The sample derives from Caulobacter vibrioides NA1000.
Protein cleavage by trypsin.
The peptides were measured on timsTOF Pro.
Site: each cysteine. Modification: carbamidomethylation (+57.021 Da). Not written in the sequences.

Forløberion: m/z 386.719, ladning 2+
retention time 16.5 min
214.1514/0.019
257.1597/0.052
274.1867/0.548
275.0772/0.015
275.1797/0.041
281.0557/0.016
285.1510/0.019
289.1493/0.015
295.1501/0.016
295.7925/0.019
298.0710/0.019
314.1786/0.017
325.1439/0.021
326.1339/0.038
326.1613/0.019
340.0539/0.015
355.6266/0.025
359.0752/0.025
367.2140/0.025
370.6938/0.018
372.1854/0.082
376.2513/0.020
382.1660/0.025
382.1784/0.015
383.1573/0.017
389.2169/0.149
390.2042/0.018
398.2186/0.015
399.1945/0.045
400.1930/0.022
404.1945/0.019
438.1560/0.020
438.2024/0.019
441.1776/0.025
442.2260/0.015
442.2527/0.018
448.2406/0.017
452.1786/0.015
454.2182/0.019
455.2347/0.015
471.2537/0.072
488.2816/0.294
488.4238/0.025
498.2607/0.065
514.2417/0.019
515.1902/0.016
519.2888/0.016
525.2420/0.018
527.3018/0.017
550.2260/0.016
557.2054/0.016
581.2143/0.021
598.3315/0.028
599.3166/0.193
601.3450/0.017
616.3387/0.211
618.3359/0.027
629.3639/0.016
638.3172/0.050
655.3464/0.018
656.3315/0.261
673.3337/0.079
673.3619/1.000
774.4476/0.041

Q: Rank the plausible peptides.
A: VGQVDVR
Confidence in the match: confident, 99%

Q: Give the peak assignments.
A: 257.16 -> a3; 274.19 -> y2; 372.19 -> y3-17; 389.22 -> y3; 442.23 -> QVDV internal; 471.25 -> y4-17; 488.28 -> y4; 598.33 -> y5-18; 599.32 -> y5-17; 616.34 -> y5; 655.35 -> y6-18; 656.33 -> y6-17; 673.36 -> y6

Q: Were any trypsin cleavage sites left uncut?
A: The peptide contains none.

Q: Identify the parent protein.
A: Poly(3-hydroxyalkanoate) depolymerase (CCNA_00250, A0A0H3C4T8), residues 69 to 75.

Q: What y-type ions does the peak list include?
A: y2, y3, y4, y5 and y6.